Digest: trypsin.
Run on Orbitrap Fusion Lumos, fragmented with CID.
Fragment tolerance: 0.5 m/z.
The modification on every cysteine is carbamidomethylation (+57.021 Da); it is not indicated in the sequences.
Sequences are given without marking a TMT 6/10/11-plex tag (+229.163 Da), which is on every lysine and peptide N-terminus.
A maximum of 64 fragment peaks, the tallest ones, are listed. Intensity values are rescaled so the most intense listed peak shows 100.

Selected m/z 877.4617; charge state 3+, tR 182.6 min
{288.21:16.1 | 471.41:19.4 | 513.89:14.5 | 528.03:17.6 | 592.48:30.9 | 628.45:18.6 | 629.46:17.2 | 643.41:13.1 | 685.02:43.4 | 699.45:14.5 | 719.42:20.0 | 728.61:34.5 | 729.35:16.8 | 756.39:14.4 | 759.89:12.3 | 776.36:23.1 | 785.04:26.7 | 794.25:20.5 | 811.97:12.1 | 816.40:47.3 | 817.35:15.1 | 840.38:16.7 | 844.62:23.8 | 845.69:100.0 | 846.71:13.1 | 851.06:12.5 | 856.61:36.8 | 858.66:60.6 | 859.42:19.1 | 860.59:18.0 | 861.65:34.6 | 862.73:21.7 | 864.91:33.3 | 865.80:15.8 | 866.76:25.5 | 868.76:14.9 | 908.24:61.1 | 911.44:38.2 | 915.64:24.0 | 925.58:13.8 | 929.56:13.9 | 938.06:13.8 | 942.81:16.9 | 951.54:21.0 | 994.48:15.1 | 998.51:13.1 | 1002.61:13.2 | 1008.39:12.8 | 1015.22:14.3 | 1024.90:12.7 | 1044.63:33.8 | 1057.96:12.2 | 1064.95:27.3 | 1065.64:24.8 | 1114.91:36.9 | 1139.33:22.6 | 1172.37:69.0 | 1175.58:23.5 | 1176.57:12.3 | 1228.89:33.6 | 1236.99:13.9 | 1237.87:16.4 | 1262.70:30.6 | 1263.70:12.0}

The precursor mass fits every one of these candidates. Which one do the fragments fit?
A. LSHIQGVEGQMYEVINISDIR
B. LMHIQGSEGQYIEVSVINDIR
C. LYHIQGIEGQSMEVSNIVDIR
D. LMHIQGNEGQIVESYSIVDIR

Answer: C
Compare the matched b and y ions: 7 for A, 14 for B, 26 for C and 9 for D.

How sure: almost certain
Labelled peaks: 288.21 [y2], 471.41 [b6^2+], 528.03 [b7^2+], 592.48 [b8^2+], 643.41 [b3], 685.02 [b10^2+], 728.61 [b11^2+], 729.35 [y6], 756.39 [b4], 785.04 [b12-18^2+], 794.25 [b12^2+], 816.40 [y7], 817.35 [y7 iso1], 845.69 [y15^2+], 858.66 [b13^2+], 908.24 [b14^2+], 915.64 [y8], 938.06 [y17^2+], 951.54 [b15^2+], 994.48 [y18^2+], 1044.63 [y9], 1064.95 [b17^2+], 1114.91 [b18^2+], 1172.37 [b19^2+], 1175.58 [y10], 1176.57 [y10 iso1], 1228.89 [b20^2+], 1262.70 [y11], 1263.70 [y11 iso1]